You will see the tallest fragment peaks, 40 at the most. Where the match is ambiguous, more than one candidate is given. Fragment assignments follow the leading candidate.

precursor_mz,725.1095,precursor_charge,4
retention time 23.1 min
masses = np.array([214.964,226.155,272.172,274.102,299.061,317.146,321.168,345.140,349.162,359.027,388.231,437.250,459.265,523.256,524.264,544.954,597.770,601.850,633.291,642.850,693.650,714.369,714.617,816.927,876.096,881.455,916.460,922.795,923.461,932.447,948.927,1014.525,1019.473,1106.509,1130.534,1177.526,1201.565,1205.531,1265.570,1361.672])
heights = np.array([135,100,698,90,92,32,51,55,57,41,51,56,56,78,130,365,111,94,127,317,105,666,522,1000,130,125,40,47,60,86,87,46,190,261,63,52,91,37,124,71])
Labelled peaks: y2 272.172, y12++ 642.850, y16++ 816.927, y16+++ 544.954, y30+++ 922.795, b14++ 597.770, b15 1265.570, b15++ 633.291, b29+++ 876.096, b14-CH4SO 1130.534, internal PK 226.155, internal PGGH 349.162, internal PGGPK 437.250
Call: MPGGPKPGGGPGM[Oxidation]GAPGGHPKPPHRGGGEPR - less likely; or M[Oxidation]PGGPKPGGGPGMGAPGGHPKPPHRGGGEPR - less likely
Too few site-determining ions to place the modification firmly.

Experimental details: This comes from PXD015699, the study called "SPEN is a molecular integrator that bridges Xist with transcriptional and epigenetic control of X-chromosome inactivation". Material from Mus musculus was analysed. Sample details: material: nuclear extract; extract: GFP-trap immunoprecipitate. The proteins underwent trypsin digestion. Acquisition details: instrument Q Exactive HF-X, fragmentation HCD.